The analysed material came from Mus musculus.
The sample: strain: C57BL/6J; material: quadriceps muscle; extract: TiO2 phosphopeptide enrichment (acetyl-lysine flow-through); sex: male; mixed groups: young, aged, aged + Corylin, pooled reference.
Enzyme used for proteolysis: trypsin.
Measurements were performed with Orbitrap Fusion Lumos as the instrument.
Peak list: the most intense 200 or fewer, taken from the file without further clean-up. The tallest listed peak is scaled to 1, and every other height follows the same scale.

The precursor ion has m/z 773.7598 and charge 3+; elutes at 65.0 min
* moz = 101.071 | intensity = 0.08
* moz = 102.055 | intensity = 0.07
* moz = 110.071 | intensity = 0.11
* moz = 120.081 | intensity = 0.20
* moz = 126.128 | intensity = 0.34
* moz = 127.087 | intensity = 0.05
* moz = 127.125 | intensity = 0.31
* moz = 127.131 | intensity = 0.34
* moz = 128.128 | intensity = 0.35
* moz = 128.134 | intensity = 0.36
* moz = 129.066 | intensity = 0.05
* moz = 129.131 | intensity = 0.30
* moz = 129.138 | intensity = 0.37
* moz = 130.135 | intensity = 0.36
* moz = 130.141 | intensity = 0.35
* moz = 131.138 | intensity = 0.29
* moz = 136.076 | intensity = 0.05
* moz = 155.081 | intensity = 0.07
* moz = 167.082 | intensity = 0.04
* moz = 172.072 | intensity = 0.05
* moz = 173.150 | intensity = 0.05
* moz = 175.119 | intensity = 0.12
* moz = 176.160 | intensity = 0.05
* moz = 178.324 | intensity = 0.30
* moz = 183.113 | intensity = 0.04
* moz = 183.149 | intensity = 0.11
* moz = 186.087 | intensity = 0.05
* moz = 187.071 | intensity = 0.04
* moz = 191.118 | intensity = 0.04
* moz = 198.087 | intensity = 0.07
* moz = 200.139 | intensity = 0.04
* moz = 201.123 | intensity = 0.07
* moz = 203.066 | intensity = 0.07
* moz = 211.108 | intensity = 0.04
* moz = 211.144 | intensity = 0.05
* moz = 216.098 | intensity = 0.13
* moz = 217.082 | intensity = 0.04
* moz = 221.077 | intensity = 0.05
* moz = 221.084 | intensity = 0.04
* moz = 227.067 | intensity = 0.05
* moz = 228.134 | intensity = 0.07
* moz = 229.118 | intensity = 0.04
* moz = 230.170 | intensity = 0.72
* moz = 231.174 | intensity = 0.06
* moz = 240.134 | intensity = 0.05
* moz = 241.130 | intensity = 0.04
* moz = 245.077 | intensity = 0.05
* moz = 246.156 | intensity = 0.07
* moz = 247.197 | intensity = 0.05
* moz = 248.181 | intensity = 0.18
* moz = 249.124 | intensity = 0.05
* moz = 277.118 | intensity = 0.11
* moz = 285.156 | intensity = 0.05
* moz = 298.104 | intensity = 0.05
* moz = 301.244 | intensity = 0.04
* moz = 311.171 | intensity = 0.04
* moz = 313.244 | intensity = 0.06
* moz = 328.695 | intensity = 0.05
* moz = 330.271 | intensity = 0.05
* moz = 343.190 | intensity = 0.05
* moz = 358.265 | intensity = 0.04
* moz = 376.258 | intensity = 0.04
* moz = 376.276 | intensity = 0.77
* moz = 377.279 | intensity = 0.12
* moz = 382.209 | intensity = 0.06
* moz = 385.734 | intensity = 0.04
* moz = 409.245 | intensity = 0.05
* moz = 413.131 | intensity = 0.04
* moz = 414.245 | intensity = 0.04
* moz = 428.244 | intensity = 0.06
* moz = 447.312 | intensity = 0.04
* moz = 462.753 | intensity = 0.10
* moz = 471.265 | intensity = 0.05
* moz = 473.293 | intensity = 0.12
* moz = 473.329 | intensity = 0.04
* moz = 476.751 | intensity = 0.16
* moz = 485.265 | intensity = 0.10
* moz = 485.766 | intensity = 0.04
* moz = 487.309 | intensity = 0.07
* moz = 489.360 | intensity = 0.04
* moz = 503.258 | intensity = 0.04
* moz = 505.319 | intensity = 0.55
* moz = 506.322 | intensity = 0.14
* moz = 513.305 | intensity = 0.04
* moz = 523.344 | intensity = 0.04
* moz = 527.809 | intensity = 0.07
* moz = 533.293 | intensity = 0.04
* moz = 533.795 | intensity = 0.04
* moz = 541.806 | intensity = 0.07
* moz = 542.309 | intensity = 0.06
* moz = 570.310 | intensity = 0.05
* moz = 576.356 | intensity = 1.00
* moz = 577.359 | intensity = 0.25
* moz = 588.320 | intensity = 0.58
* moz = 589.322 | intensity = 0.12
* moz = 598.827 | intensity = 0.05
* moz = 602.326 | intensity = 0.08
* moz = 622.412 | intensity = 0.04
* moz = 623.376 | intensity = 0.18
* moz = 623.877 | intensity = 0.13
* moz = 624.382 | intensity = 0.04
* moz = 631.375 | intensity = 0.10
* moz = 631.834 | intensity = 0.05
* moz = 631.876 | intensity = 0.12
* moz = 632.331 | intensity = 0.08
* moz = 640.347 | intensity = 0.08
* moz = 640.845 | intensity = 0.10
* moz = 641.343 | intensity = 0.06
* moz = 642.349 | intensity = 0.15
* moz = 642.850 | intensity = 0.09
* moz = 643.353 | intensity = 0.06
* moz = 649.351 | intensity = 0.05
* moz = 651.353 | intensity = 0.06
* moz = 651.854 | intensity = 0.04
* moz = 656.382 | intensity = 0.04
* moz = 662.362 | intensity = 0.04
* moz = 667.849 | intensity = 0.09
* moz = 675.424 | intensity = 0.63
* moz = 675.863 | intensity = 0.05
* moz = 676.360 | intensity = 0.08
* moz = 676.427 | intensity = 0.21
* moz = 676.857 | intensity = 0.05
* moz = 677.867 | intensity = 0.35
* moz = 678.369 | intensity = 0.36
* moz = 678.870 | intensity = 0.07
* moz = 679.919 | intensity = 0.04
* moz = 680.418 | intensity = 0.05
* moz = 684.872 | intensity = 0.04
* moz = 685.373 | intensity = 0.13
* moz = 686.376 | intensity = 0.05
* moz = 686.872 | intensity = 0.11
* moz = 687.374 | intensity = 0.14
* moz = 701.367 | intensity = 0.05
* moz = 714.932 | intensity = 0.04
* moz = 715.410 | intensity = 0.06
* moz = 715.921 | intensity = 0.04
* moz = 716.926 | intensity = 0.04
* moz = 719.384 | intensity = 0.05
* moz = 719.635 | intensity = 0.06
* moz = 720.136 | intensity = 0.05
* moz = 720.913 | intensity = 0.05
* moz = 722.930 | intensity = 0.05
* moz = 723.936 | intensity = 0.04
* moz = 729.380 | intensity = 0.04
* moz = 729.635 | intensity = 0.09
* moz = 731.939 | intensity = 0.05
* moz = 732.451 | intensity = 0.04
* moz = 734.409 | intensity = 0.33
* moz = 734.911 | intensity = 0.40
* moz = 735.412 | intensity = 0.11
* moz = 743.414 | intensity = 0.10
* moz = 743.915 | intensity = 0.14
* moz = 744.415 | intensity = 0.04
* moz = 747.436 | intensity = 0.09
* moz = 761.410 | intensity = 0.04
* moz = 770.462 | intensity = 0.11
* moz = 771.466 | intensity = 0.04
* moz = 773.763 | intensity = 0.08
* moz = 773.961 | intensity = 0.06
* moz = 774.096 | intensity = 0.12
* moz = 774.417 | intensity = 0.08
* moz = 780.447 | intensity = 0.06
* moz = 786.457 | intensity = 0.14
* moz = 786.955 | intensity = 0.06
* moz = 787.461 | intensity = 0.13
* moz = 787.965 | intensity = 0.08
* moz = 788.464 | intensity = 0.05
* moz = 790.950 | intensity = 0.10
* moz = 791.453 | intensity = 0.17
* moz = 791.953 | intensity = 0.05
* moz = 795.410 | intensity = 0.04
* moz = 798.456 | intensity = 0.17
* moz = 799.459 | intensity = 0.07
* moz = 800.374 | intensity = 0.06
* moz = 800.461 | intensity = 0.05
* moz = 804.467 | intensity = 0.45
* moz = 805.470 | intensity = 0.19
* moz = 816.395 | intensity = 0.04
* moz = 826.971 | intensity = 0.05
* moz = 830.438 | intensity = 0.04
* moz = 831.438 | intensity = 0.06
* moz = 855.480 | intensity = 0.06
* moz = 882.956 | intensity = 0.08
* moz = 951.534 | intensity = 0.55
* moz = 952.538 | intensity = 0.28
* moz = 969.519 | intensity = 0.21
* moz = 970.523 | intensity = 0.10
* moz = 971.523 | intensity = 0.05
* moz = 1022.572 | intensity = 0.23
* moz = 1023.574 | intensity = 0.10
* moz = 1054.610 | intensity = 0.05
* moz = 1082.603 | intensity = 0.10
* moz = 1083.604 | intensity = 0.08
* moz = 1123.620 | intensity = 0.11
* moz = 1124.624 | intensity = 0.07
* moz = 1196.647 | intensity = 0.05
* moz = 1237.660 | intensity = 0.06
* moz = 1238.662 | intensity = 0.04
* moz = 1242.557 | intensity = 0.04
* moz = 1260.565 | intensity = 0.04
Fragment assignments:
376.276,y1
505.319,y2
576.356,y3
675.424,y4
804.467,y5
951.534,y6
1022.572,y7
1123.620,y8
1237.660,y9
761.410,y12++
473.293,b2
588.320,b3
685.373,b4
343.190,b4++
798.456,b5
855.480,b6
428.244,b6++
969.519,b7
485.265,b7++
1082.603,b8
541.806,b8++
1196.647,b9
598.827,b9++
649.351,b10++
684.872,b11++
358.265,y1-H2O
487.309,y2-H2O
786.457,y5-H2O
570.310,b3-H2O
780.447,b5-H2O
476.751,b7-NH3++
533.293,b8-NH3++
640.347,b10-H2O++
640.845,b10-NH3++
675.863,b11-H2O++
676.360,b11-NH3++
330.271,a1
770.462,a5
1054.610,a8
773.763,precursor+++
172.072,int GN
183.149,int PI-CO
198.087,int NT-H2O
200.139,int NL-CO
201.123,int EV-CO
211.108,int EV-H2O
211.144,int PI
216.098,int NT
228.134,int NL
229.118,int EV
249.124,int FE-CO
277.118,int FE
285.156,int IGN
382.209,int PIGN
102.055,immonium E
120.081,immonium F
230.170,whole tag
126.128,tag reporter
127.125,tag reporter
127.131,tag reporter
128.128,tag reporter
128.134,tag reporter
129.131,tag reporter
129.138,tag reporter
130.135,tag reporter
130.141,tag reporter
131.138,tag reporter
231.174,whole tag 13C
377.279,y1 13C
485.766,b7++ 13C
506.322,y2 13C
533.795,b8-NH3++ 13C
542.309,b8++ 13C
577.359,y3 13C
589.322,b3 13C
641.343,b10-NH3++ 13C
676.427,y4 13C
676.857,b11-NH3++ 13C
686.376,b4 13C
771.466,a5 13C
774.096,precursor+++ 13C
787.461,y5-H2O 13C
788.464,y5-H2O 13C2
799.459,b5 13C
800.461,b5 13C2
805.470,y5 13C
952.538,y6 13C
970.523,b7 13C
971.523,b7 13C2
1023.574,y7 13C
1083.604,b8 13C
1124.624,y8 13C
1238.662,y9 13C
Call: K(+229.16)DDPIGNLNTAFEVAEK(+229.16)
Probability correct: 0.99
Mods: a TMT 6/10/11-plex tag on K1 and a TMT 6/10/11-plex tag on K17 | Formula: C97[13C]8H169N23[15N]2O33 | Calculated mass: 2318.2524 Da | Error: +2.2 ppm | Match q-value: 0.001 | Source protein: Alpha-actinin-3 (Actn3, O88990) | Residues: 211-227 | Protein's organism: Mus musculus | Measured neutral mass: 2318.258 Da